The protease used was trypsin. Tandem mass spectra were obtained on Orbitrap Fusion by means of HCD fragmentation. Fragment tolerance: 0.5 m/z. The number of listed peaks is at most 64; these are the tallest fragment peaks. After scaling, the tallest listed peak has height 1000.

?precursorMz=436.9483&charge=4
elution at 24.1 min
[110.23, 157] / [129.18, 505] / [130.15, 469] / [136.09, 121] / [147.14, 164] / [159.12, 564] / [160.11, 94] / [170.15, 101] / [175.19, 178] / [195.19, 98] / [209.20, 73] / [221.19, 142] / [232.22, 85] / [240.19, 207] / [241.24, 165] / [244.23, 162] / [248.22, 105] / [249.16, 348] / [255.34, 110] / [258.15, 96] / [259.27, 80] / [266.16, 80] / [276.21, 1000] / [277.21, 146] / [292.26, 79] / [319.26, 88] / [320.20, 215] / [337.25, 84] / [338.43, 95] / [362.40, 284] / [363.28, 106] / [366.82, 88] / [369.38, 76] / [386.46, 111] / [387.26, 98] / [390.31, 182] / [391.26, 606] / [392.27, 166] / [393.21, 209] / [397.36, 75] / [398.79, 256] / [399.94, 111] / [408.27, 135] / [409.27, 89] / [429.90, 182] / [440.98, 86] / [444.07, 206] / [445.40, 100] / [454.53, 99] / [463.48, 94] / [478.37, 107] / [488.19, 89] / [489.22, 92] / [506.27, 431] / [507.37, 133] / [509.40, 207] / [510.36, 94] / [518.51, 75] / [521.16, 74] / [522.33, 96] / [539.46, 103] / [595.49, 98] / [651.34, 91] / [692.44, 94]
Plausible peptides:
  QHAAMEKEQWN[Deamidated]DTR (0.90)
Calculated monoisotopic mass: 1743.7635 Da
Precursor mass error: +0.4 ppm
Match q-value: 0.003
Observed mass: 1743.764 Da
Residues whose order the peaks leave open: Q1-H2, M5-E6
Fragment ions: y1 at 175.19, y2 at 276.21, y3 at 391.26, y4 at 506.27, y5 at 692.44, y8++ at 539.46, b2 at 266.16, b3 at 337.25, b4 at 408.27, b7++ at 398.79, b8++ at 463.48, y4-NH3 at 489.22, b2-H2O at 248.22, b2-NH3 at 249.16, b3-NH3 at 320.20, b5-H2O at 521.16, b6-NH3 at 651.34, immonium H at 110.23, immonium W at 159.12, y3 iso1 at 392.27, y4 iso1 at 507.37